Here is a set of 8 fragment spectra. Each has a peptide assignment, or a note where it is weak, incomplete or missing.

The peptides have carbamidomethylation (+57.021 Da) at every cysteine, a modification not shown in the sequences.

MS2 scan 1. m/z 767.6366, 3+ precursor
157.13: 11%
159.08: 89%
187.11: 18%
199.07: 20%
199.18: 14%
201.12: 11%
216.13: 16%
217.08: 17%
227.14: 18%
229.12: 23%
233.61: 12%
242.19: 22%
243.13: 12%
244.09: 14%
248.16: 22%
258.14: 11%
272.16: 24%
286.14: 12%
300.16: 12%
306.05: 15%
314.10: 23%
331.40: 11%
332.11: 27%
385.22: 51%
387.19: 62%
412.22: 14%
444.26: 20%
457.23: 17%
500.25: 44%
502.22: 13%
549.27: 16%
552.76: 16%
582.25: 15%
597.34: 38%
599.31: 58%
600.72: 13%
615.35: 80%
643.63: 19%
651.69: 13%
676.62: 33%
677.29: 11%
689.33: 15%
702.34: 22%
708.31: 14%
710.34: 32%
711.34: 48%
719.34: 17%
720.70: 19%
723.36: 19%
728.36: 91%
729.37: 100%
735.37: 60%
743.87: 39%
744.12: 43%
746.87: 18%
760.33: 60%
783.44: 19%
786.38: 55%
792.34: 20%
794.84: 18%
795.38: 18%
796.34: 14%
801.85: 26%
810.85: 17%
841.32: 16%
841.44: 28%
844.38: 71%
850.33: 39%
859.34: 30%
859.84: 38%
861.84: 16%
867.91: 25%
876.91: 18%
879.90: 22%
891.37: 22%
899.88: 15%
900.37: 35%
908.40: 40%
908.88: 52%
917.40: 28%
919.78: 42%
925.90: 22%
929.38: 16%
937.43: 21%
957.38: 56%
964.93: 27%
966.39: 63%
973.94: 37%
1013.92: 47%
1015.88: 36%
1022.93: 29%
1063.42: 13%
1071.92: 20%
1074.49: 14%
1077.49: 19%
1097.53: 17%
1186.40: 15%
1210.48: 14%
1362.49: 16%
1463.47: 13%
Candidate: SALDVGEHS(+79.97)DSS(+79.97)DIEVDHTK
Match confidence: low
Also possible: SALDVGEHS(+79.97)DS(+79.97)SDIEVDHTK - low; SALDVGEHSDS(+79.97)S(+79.97)DIEVDHTK - very low
Too few site-determining ions to place the modification firmly.
What each peak is for the first candidate: y6 728.36 | b2 159.08 | y17-98(2+) 966.39 | b4 387.19 | y5 599.31 | y3 385.22 | y4 500.25 | y15-98(2+) iso1 859.84 | y6-18 710.34 | y15-98(2+) 859.34 | y18-98(2+) 1022.93 | y7 841.44 | b3 272.16 | y2 248.16 | y18(2+) 1071.92 | int. DIEV 457.23 | b13-98 1362.49 | y7-18(2+) 412.22 | int. VGE 286.14 | int. ALD 300.16

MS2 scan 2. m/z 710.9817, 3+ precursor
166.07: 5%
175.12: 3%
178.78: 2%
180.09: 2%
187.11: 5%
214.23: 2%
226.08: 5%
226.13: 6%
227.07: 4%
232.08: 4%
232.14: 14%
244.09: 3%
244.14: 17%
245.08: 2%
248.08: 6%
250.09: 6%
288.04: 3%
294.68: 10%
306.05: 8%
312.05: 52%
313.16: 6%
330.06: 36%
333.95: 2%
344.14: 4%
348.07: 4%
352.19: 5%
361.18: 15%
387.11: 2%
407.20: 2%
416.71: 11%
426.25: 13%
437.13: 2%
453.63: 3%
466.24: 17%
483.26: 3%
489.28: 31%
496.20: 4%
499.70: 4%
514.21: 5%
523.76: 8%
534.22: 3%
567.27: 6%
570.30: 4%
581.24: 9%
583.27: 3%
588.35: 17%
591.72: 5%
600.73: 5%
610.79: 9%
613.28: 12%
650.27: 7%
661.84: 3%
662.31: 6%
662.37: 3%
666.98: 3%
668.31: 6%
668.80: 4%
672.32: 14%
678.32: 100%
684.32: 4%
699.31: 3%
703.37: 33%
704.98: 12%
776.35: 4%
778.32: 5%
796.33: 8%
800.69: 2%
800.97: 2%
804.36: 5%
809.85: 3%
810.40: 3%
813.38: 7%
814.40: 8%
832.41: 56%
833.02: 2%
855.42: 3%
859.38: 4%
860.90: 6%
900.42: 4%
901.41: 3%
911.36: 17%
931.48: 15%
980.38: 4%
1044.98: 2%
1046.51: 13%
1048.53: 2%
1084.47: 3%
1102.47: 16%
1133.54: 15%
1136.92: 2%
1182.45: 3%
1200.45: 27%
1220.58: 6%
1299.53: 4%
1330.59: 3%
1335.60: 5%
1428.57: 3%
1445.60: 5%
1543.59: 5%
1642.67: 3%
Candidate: RSS(+79.97)IGSQDSSDVEDVKEGR
Match confidence: moderate
Also possible: RS(+79.97)SIGSQDSSDVEDVKEGR - very low
Too few site-determining ions to place the modification firmly.
What each peak is for the first candidate: precursor-98(3+) 678.32 | y7 832.41 | y6 703.37 | y4 489.28 | b11 1200.45 | y5 588.35 | b2 244.14 | y8(2+) 466.24 | b8 911.36 | b11-98 1102.47 | y10 1133.54 | y8 931.48 | y3 361.18 | y2 232.14 | b4-98 426.25 | y9 1046.51 | precursor-18(3+) 704.98 | y7(2+) 416.71 | y5(2+) 294.68 | y11(2+) 610.79 | b5 581.24 | y9(2+) 523.76 | y7-18 814.40 | b7 796.33 | b12(2+) 650.27 | b8-98 813.38 | y12(2+) 668.31 | b3-98 313.16 | y11 1220.58 | y10(2+) 567.27 | y16(2+) 860.90 | b2-18 226.13 | y12 1335.60 | b7-18 778.32 | b14-98 1445.60 | b11-18(2+) 591.72 | y6(2+) 352.19 | b11(2+) 600.73 | y15(2+) 804.36 | b14 1543.59 | b9-18 980.38 | y12(2+) iso1 668.80 | b12 1299.53 | int. DVE 344.14 | b9-98 900.42 | b6-98 570.30 | int. ED-18 227.07 | b9(2+) 499.70 | b13 1428.57 | b15 1642.67 | b11-18 1182.45 | b5-98 483.26 | b17-98(2+) 901.41 | y1 175.12 | int. QD 244.09 | b13-98 1330.59 | b8-98(2+) 407.20 | int. ED 245.08

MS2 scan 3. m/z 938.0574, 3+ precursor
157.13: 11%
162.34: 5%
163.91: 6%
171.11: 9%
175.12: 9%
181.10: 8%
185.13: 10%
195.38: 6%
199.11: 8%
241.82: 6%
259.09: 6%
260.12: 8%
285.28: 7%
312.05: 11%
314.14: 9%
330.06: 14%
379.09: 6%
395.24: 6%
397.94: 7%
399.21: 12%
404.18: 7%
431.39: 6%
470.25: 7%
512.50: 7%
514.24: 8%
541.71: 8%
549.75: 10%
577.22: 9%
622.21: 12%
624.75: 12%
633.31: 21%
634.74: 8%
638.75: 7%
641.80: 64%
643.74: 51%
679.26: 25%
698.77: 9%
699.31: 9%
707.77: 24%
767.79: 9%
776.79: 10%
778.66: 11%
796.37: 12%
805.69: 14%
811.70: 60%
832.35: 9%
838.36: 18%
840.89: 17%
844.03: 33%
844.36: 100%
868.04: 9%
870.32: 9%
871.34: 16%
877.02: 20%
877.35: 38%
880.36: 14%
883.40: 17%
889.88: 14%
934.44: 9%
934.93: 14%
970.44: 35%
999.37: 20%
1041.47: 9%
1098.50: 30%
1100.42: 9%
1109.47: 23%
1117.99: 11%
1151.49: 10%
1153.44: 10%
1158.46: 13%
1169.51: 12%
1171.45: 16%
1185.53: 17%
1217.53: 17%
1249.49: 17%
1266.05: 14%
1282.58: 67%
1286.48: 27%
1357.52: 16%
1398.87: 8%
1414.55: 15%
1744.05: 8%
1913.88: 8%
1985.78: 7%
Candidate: LAPTNS(+79.97)GGS(+79.97)GGKLDDPSGASSYYASHR
Match confidence: high
PTMs: phosphorylation on S6 and phosphorylation on S9
What each peak is: y12 1282.58 | y12(2+) 641.80 | b18-18(2+) 877.35 | y8 970.44 | y10 1098.50 | y22-98(2+) 1109.47 | y5 633.31 | y7 883.40 | y11 1185.53 | y18(2+) iso1 934.93 | y22(2+) 1158.46 | y6 796.37 | y3 399.21 | a2 157.13 | b2 185.13 | y10(2+) 549.75 | y18(2+) 934.44 | y1 175.12 | y13(2+) 699.31 | y9 1041.47 | y4 470.25

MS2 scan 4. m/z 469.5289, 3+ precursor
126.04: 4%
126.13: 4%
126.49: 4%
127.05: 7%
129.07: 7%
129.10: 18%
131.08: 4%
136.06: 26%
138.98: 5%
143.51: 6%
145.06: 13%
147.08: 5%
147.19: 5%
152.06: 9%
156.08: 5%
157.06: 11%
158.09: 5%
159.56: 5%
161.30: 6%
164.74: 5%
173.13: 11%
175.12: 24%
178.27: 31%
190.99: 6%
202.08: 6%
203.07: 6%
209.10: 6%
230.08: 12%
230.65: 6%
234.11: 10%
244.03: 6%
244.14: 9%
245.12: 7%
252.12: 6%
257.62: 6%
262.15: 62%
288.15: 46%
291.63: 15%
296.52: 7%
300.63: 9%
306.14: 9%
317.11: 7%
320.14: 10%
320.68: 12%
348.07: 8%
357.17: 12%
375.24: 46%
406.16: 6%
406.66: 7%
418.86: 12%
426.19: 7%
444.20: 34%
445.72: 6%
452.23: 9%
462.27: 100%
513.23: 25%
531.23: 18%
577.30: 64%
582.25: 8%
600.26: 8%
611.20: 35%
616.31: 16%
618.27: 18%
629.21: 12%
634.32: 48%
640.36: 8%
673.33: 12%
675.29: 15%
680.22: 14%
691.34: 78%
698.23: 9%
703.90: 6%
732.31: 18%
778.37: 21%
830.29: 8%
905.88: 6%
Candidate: RMS(+79.97)SSSGGDSISR
Match confidence: high
Also possible: RMSS(+79.97)SSGGDSISR - very low
Too few site-determining ions to place the modification firmly.
PTMs: phosphorylation on S3
What each peak is for the first candidate: y4 462.27 | y7 691.34 | y5 577.30 | y2 262.15 | y6 634.32 | b2 288.15 | y3 375.24 | b5-18 611.20 | b4-98 444.20 | y1 175.12 | y8 778.37 | b5-98 531.23 | b6-98 618.27 | b8-98 732.31 | y6-18 616.31 | b7-98 675.29 | int. SG 145.06 | int. GGD 230.08 | b3-98 357.17 | y7-18 673.33 | b5 629.21 | b6-18 698.23 | y2-18 244.14 | b8 830.29 | int. SGGD 317.11 | y2-17 245.12 | int. SG-18 127.05 | int. SGG 202.08 | int. DS 203.07 | y1-17 158.09

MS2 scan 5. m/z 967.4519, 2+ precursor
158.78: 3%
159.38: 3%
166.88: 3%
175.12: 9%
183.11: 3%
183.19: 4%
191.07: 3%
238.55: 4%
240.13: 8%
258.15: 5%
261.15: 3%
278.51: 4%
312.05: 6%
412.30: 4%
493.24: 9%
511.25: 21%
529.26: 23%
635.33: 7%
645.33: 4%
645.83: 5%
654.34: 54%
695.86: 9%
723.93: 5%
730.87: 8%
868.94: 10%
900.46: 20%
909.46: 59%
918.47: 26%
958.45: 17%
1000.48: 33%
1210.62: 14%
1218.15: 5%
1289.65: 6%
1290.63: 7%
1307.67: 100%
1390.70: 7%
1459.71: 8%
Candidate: unidentified

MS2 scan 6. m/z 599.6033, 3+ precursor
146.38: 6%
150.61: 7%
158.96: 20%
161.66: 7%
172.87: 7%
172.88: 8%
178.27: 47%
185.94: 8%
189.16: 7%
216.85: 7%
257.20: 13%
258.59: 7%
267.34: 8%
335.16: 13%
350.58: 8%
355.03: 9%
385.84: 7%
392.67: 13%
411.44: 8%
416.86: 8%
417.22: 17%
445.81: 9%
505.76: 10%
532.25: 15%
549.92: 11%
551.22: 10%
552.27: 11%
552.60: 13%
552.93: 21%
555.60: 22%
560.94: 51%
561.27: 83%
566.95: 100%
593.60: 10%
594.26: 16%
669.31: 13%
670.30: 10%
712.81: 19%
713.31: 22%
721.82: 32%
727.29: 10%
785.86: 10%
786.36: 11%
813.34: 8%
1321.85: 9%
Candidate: KKSS(+79.97)ISNTSDHDGANR
Match confidence: very low
Also possible: KKSSISNTS(+79.97)DHDGANR - very low; KKSSIS(+79.97)NTSDHDGANR - very low; KKSSISNT(+79.97)SDHDGANR - very low
Too few site-determining ions to place the modification firmly.
What each peak is for the first candidate: precursor-98(3+) 566.95 | y14-98(2+) 721.82 | y4 417.22 | y5 532.25 | b2 257.20 | y6(2+) 335.16 | y6 669.31 | y7(2+) 392.67 | y15-98(2+) iso1 786.36 | precursor-18(3+) 593.60 | y15-98(2+) 785.86 | y6 iso1 670.30 | y13(2+) 727.29

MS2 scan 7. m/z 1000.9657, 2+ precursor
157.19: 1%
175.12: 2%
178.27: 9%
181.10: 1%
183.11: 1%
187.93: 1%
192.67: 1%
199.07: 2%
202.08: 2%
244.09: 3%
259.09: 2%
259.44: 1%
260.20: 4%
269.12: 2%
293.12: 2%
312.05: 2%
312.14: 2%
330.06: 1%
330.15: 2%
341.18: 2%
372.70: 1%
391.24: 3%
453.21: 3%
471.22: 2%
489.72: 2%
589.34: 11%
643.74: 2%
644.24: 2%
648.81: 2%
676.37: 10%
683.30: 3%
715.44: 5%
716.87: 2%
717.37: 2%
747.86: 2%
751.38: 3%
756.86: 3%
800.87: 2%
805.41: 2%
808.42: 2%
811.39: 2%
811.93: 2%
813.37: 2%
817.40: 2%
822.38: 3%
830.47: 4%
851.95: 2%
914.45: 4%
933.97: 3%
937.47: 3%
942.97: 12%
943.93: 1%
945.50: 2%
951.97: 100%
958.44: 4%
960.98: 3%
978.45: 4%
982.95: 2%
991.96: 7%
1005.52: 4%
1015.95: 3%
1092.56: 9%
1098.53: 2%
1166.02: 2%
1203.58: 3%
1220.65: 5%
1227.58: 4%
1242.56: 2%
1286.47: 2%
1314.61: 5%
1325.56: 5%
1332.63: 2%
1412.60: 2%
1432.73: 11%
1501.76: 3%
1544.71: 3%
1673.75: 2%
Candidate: GGSSLS(+79.97)PDKSSLESPTMLK
Match confidence: very high
PTMs: phosphorylation on S6
What each peak is: precursor-98(2+) 951.97 | y13 1432.73 | y5 589.34 | y6 676.37 | y10 1092.56 | precursor-18(2+) 991.96 | b14-98 1314.61 | y11 1220.65 | b13 1325.56 | y2 260.20 | y9 1005.52 | b13-98 1227.58 | b17-98(2+) 822.38 | b16-98(2+) 756.86 | y3 391.24 | y14-98(2+) 751.38 | y14-98 1501.76 | b8-98 683.30 | b9-98 811.39 | b14 1412.60 | y7 805.41 | b6-98 471.22 | y13(2+) iso1 717.37 | int. PTM 330.15 | y13(2+) 716.87 | int. PDK 341.18 | b3 202.08 | int. PTM-18 312.14 | b12-98 1098.53 | y17(2+) 943.93

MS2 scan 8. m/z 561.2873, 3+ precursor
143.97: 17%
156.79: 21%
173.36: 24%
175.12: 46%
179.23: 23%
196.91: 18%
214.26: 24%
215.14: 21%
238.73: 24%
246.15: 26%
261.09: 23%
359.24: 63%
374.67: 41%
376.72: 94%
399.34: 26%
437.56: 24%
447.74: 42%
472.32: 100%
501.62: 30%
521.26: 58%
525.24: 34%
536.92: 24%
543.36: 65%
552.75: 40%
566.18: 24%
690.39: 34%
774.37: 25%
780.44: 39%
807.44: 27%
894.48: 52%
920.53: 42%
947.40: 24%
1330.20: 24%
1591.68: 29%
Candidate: RPSSAVS(+79.97)LNM(+15.99)ALLAR
Match confidence: low
Also possible: RPSS(+79.97)AVSLNM(+15.99)ALLAR - very low; RPS(+79.97)SAVSLNM(+15.99)ALLAR - very low
Too few site-determining ions to place the modification firmly.
What each peak is for the first candidate: y4 472.32 | y5 543.36 | y3 359.24 | b10-98(2+) 521.26 | b9-98 894.48 | y1 175.12 | b9-98(2+) 447.74 | b8-98 780.44 | y6 690.39 | y2 246.15

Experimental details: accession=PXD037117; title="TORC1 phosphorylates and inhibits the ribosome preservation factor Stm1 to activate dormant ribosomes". Species listed for the study: Saccharomyces cerevisiae and Homo sapiens. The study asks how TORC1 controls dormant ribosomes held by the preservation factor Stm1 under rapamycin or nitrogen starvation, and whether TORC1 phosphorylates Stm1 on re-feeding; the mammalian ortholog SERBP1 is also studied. For these measurements the instrument was Orbitrap Fusion Lumos.